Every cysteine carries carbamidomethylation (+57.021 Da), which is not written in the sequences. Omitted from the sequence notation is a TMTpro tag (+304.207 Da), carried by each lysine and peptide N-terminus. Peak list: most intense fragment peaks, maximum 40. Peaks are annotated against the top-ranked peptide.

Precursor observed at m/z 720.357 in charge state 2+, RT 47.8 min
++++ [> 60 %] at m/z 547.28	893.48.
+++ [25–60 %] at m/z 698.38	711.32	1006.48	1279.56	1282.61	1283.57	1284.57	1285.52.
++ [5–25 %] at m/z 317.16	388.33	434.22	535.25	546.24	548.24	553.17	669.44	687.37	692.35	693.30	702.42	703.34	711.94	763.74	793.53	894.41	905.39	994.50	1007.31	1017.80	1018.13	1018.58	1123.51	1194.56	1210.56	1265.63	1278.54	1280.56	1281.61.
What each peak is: 317.16 -> y3+, 434.22 -> b1+, 535.25 -> b2+, 547.28 -> y5+, 548.24 -> y5+ 13C, 711.32 -> prec-H2O++, 893.48 -> b5+, 894.41 -> b5+ 13C, 905.39 -> y8+, 994.50 -> b6+, 1006.48 -> y9+, 1007.31 -> y9+ 13C, 1123.51 -> b7+, 1194.56 -> b8+, 1265.63 -> b9+
Candidate sequences: {"ETWGDTEAAR": "near certain, 99%"}
Modifications: only the fixed ones
Monoisotopic mass: 1438.7013 Da
Explained intensity: 48%
Bonds covered: 7 of 9
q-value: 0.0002
Observed mass: 1438.699 Da

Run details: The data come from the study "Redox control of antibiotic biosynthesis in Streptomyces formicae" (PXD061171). The sample material stems from Streptomyces formicae. Conditions of this sample: material: whole-cell biomass; medium: SFM agar; time: 5 days growth. Protease for the digest: trypsin. Peptides were fragmented with CID and the spectra were recorded on Orbitrap Eclipse. Fragments were measured at unit resolution, so match them within 0.5 m/z.